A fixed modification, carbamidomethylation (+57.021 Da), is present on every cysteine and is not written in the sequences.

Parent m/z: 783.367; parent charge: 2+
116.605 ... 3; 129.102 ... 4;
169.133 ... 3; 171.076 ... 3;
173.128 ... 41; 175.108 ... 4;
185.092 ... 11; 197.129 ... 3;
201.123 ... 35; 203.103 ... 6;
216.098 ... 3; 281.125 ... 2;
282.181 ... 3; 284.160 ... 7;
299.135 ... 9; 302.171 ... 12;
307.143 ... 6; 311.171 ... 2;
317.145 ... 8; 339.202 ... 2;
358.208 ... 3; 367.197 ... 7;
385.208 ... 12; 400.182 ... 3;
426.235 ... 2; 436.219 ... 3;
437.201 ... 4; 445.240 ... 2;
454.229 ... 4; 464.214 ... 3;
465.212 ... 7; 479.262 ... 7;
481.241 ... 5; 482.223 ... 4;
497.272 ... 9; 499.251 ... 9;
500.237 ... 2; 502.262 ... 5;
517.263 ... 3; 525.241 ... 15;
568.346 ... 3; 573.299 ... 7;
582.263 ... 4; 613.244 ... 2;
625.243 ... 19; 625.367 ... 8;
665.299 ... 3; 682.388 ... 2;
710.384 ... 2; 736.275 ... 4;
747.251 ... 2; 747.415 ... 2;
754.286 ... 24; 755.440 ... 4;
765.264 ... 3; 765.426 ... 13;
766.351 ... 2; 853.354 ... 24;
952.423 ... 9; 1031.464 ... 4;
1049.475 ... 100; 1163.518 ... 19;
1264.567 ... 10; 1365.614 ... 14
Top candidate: TVTTNPVVECGTCK (prob. 0.99)
Elemental formula: C63H108N18O24S2
Calculated monoisotopic mass: 1564.7225 Da
Backbone bonds with an ion: 10 of 13
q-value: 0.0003
Protein match: DnaJ homolog 1, mitochondrial (A0A0F7SJQ0)
Residues: 233-246
Organism: Phaffia rhodozyma
Residues whose order the peaks leave open: T1-V2, G11-T12, C13-K14
Fragment annotation: {"y1-H2O": 129.102, "internal PV-CO": 169.133, "a2": 173.128, "internal TT-CO": 175.108, "internal TT-H2O": 185.092, "internal PV": 197.129, "b2": 201.123, "internal TT": 203.103, "internal TN": 216.098, "b3-H2O": 284.160, "internal TTN-H2O": 299.135, "b3": 302.171, "y2": 307.143, "internal NPV": 311.171, "internal TTN": 317.145, "b4-H2O": 385.208, "y4": 465.212, "b5-H2O": 499.251, "b5-NH3": 500.237, "b5": 517.263, "y9(2+)": 525.241, "y10(2+)": 582.263, "y5": 625.243, "y6-H2O": 736.275, "y6": 754.286, "y7": 853.354, "y8": 952.423, "y9-H2O": 1031.464, "y9": 1049.475, "y10": 1163.518, "y11": 1264.567, "y12": 1365.614}

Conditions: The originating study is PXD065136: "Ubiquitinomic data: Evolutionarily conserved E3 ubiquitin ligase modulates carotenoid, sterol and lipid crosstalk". Origin (species): Phaffia rhodozyma. Recorded for this sample: strain: CBS 6938; material: cells; time: 12 h culture; extract: K-ε-GG ubiquitin remnant peptide enrichment. Digestion was done with trypsin. Note that the data were acquired on Q Exactive HF-X with HCD fragmentation.